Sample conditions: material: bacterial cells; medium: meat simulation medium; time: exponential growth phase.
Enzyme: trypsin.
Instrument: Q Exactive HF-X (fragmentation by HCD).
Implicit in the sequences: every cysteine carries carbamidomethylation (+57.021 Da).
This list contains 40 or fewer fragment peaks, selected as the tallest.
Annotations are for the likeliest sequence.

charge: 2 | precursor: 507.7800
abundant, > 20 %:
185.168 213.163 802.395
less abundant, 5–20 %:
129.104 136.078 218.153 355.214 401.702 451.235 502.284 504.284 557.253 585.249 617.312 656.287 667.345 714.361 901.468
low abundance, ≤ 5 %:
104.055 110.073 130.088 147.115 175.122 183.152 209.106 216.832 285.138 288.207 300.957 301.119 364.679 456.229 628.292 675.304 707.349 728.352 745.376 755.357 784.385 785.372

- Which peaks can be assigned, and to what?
  147.115 = y(1), 218.153 = y(2), 355.214 = y(3), 502.284 = y(4), 617.312 = y(5), 745.376 = y(6), 802.395 = y(7), 401.702 = y(7)^2, 901.468 = y(8), 451.235 = y(8)^2, 213.163 = b(2), 129.104 = y(1)-H2O, 130.088 = y(1)-NH3, 728.352 = y(6)-NH3, 364.679 = y(6)-NH3^2, 784.385 = y(7)-H2O, 785.372 = y(7)-NH3, 185.168 = a(2), 209.106 = int(HA), 285.138 = int(FH), 301.119 = int(GQD), 110.073 = Imm-H

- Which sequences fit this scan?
  - LVGQDFHAK, probability 0.99

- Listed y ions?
  y1, y2, y3, y4, y5, y6, y7 and y8.

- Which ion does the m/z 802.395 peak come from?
  That peak, m/z 802.395, is y(7): the last 7 residues (GQDFHAK), charge 1+.

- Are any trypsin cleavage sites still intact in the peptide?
  No site was missed.

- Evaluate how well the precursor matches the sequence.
  The m/z should be 507.7720 in theory, so the error is +15.8 ppm.